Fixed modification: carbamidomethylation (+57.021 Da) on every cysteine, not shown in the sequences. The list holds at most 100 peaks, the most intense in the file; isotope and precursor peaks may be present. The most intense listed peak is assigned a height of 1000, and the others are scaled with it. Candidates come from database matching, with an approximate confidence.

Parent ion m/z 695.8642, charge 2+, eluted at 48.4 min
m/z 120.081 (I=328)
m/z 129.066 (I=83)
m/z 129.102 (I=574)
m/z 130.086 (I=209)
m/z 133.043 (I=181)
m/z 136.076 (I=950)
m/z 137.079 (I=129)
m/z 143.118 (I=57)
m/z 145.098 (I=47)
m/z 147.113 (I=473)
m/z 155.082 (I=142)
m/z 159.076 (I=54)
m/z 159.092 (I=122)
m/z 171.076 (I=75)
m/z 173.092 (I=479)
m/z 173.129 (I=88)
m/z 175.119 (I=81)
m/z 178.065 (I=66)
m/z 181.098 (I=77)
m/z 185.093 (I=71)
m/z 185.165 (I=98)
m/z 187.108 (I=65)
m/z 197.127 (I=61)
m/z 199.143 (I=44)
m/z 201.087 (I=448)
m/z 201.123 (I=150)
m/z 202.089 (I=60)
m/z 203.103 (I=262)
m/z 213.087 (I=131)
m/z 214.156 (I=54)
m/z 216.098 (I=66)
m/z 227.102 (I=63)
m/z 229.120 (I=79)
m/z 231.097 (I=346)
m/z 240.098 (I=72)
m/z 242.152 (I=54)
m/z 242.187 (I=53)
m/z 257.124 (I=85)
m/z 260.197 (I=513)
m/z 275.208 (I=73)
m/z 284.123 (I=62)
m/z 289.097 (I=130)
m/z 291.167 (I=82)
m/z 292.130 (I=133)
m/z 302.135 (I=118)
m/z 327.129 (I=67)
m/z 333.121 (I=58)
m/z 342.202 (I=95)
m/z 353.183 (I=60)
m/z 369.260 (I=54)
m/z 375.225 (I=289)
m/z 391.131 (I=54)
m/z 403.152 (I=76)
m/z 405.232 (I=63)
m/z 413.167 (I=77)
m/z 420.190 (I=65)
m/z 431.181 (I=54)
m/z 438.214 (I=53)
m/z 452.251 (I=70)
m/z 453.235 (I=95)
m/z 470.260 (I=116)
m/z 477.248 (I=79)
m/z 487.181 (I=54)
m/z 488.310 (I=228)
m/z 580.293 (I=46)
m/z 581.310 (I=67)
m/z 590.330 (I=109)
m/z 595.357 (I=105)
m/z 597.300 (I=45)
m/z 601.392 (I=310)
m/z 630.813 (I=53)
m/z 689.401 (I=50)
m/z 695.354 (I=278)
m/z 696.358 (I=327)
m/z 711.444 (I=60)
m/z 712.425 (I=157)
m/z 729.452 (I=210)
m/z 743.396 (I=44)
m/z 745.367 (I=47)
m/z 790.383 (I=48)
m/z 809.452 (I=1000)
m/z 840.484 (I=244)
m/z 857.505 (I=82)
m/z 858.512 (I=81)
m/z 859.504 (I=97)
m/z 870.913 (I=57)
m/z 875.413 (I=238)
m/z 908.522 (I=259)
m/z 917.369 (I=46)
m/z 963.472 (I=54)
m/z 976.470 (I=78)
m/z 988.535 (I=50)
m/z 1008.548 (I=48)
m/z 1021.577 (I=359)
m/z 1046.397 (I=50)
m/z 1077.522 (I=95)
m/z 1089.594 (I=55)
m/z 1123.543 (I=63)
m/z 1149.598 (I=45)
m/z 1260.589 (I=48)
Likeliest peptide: TEATQ[Deamidated]GLVLWSGK
Match confidence: 99%
Next best: none close
Modified residues: deamidation on Q5 | Formula: C62H99N15O21 | Mass error: -0.1 ppm | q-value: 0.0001 | Species: Homo sapiens | Measured neutral mass: 1389.714 Da | Residues whose order the peaks leave open: T1-E2, T4-Q5, G6-L7, S11-G12
Fragment matches: [(129.102, "y1-H2O+"), (130.086, "y1-NH3+"), (147.113, "y1+"), (159.092, "Imm-W"), (187.108, "y2-NH3+"), (203.103, "a2+"), (213.087, "b2-H2O+"), (231.097, "b2+"), (284.123, "b3-H2O+"), (291.167, "y3+"), (302.135, "b3+"), (477.248, "y4+"), (590.330, "y5+"), (689.401, "y6+"), (859.504, "y8+"), (1089.594, "y10+")]

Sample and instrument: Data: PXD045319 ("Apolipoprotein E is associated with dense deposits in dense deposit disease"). Sample: Homo sapiens. The study compares the glomerular proteome of two forms of C3 glomerulopathy, dense deposit disease and C3 glomerulonephritis, to explain why deposits appear dense only in dense deposit disease. Glomeruli were laser-microdissected from kidney biopsies of patient cases and controls and analysed by label-free LC-MS/MS. Proteins were cut into peptides with trypsin.